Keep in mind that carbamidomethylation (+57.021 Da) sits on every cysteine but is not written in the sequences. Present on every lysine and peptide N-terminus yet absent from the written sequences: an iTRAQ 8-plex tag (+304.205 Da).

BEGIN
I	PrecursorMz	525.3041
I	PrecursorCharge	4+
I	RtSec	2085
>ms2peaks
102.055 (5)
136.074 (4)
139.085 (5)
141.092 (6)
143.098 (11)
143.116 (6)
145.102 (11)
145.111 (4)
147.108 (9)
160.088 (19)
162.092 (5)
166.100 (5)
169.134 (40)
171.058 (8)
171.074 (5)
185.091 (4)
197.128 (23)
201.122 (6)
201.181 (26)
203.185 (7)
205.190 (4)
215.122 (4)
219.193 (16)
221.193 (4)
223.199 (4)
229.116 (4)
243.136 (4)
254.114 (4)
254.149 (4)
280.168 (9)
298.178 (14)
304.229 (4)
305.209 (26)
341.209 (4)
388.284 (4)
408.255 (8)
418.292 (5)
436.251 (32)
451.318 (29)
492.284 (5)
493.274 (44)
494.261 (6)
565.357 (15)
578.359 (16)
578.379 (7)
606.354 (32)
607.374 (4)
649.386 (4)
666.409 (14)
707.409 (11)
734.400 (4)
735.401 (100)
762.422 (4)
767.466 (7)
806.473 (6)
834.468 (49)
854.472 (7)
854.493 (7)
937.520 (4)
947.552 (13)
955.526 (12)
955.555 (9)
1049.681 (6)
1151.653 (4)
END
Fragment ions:
| m/z | ion |
|---|---|
| 102.055 | E immonium |
| 169.134 | internal PV-CO |
| 197.128 | internal PV |
| 201.122 | internal VT |
| 229.116 | internal EV |
| 280.168 | internal PVT-H2O |
| 298.178 | internal PVT |
| 305.209 | whole tag |
| 408.255 | a1 |
| 436.251 | b1 |
| 451.318 | y1 |
| 493.274 | b2 |
| 565.357 | y2 |
| 578.359 | a3 |
| 606.354 | b3 |
| 649.386 | y3-NH3 |
| 666.409 | y3 |
| 707.409 | a4 |
| 735.401 | b4 |
| 767.466 | y4 |
| 806.473 | a5 |
| 834.468 | b5 |
| 854.493 | y5 |
| 937.520 | y6-H2O |
| 947.552 | b6 |
| 955.526 | y6 |
| 1151.653 | y8 |
Hits:
* MGLEVIPVTSTTNK	0.99
Calculated mass: 2097.1965 Da
Precursor mass error: -4.4 ppm
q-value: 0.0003
Protein match: Pre-mRNA 3'-end-processing factor FIP1 (Fip1l1, Q9D824)
Protein's organism: Mus musculus
Order not shown by the fragments: P7-V8

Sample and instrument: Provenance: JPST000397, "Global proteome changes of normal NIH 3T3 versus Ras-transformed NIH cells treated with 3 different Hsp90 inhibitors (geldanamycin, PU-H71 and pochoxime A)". Sample source (organism): Mus musculus. Conditions of this sample: material: cultured fibroblast cells; time: 24 h treatment; medium: DMEM with 10% fetal bovine serum; mixed in run: normal NIH-3T3 and Ras-transformed NIH-3T3 cells treated with vehicle (DMSO), geldanamycin, PU-H71 or pochoxime A. The proteins underwent trypsin digestion. MS instrument: TripleTOF 5600.